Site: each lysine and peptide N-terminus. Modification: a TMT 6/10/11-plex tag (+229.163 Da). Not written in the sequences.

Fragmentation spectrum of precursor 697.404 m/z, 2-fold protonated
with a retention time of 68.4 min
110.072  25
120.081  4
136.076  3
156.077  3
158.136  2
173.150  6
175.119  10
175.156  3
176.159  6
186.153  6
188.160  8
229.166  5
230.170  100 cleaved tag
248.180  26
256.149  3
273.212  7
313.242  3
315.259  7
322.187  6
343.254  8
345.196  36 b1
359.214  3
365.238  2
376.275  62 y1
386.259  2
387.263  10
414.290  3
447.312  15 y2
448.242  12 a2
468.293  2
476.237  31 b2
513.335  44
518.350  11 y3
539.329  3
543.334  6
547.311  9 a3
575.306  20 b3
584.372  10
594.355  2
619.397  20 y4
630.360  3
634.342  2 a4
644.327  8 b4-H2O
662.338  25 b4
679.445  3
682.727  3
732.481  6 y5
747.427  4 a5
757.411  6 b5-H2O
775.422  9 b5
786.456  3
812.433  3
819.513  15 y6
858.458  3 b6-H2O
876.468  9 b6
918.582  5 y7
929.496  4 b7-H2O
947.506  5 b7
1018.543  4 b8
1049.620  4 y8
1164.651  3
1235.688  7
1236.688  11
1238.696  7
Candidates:
* DMVSITAAK, 99%
Modifications: only the fixed ones
Chemical formula: C55[13C]8H110N12[15N]2O18S
Cleavages seen: 8 of 8
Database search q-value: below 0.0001
Protein: Nebulin (NEB, F6U1P4)
Residues the ladder does not order: none

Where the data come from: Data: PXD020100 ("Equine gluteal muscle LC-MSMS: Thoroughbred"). The sample is from Equus caballus. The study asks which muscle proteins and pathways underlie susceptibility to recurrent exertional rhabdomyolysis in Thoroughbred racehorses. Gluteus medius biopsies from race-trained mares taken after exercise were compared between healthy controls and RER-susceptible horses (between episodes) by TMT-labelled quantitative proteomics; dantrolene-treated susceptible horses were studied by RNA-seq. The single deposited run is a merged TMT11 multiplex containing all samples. Snap-frozen gluteus medius lysed in RIPA with protease inhibitors, FASP trypsin digestion, TMT11 labelling, fractionation, 125 min PepMap RSLC nanoLC, Q Exactive HF-X, top-20 HCD (120k MS1, 45k MS2). Experimental condition: strain: Thoroughbred; material: gluteus medius muscle; mixed groups: 5 RER-susceptible and 5 control horses in one TMT11 multiplex. Digestion enzyme: trypsin.